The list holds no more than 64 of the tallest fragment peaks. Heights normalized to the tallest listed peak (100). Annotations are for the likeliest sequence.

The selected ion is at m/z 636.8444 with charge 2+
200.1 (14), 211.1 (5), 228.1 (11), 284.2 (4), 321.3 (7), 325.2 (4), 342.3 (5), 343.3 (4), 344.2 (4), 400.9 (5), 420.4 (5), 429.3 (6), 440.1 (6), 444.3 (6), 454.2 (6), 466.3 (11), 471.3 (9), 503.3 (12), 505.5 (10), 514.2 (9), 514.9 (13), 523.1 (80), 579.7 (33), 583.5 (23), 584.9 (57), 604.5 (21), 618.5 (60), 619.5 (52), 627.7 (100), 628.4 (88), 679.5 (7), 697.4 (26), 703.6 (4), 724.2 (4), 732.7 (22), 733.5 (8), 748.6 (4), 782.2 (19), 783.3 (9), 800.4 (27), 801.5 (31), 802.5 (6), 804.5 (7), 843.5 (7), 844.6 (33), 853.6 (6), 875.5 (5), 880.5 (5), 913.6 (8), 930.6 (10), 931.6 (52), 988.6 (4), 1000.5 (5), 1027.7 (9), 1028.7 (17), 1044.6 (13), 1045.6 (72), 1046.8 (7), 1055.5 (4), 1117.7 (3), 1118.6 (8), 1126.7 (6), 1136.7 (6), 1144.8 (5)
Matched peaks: {"200.1": "a2", "211.1": "b2-NH3", "228.1": "b2", "321.3": "y2", "325.2": "b3-NH3", "342.3": "b3", "420.4": "y3", "429.3": "b4", "466.3": "y7²⁺", "523.1": "y8²⁺", "579.7": "y9²⁺", "583.5": "y4", "627.7": "parent-H2O²⁺", "679.5": "y5-H2O", "697.4": "y5", "844.6": "y6", "853.6": "b7", "913.6": "y7-H2O", "931.6": "y7", "1028.7": "y8-NH3", "1045.6": "y8", "1046.8": "y8 iso1", "1118.6": "b9"}
Matches:
1) NLNSFNYVR[Label:13C(6)15N(4)]K[Label:13C(6)15N(2)] (prob. 99%)
Theoretical neutral mass: 1271.6741 Da
Error: +0.1 ppm
Explained intensity: 48%
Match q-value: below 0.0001
Protein match: Aspartyl/glutamyl-tRNA(Asn/Gln) amidotransferase subunit B (gatB, A6QIC7)
Residues: 213-222
Species: Staphylococcus aureus

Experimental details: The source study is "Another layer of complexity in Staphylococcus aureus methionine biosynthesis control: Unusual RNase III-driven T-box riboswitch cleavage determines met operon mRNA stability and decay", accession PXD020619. Source organism: Staphylococcus aureus subsp. aureus str. Newman. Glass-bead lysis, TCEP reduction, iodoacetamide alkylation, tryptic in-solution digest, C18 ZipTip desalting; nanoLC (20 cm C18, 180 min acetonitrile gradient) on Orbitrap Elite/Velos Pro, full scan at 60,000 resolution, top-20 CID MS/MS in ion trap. Recorded for this sample: strain: Newman; material: cells; medium: chemically defined medium without methionine; treatment: methionine addition after methionine deprivation; dose: 10 mM methionine. The digest was prepared with trypsin. Expect fragment mass errors of up to 0.5 m/z.